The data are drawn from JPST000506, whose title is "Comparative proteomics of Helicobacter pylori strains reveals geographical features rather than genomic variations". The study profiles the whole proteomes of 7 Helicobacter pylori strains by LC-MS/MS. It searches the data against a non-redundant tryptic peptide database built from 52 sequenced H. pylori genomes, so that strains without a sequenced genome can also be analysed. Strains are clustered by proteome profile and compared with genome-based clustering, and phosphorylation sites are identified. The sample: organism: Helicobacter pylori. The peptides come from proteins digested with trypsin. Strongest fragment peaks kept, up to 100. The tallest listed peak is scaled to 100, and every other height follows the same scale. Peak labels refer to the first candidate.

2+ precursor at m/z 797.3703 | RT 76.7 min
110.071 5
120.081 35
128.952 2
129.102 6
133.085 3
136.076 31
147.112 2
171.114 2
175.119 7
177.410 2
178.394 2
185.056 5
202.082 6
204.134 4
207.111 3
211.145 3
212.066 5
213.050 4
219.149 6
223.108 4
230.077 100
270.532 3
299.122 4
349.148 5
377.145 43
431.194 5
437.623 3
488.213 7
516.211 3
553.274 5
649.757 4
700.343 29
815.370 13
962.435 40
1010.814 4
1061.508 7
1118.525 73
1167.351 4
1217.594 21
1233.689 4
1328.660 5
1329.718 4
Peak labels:
mz,ion
175.119,y1 +R
553.274,y4 +TYN
700.343,y5 +F
815.370,y6 +D
962.435,y7 +F
1061.508,y8 +V
1118.525,y9 +G
1217.594,y10 +V
230.077,b2 +DN
377.145,b3 +F
212.066,b2-18
213.050,b2-17
516.211,b5-17
202.082,a2
349.148,a3
120.081,imm. F
136.076,imm. Y
Rank 1: DNFVGVFDFTYNR, 0.99
Formula: C74H100N18O22 | Error: +0.1 ppm | Explained intensity: 82% | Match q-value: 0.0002 | Residues whose order the peaks leave open: D1-N2, T10-N12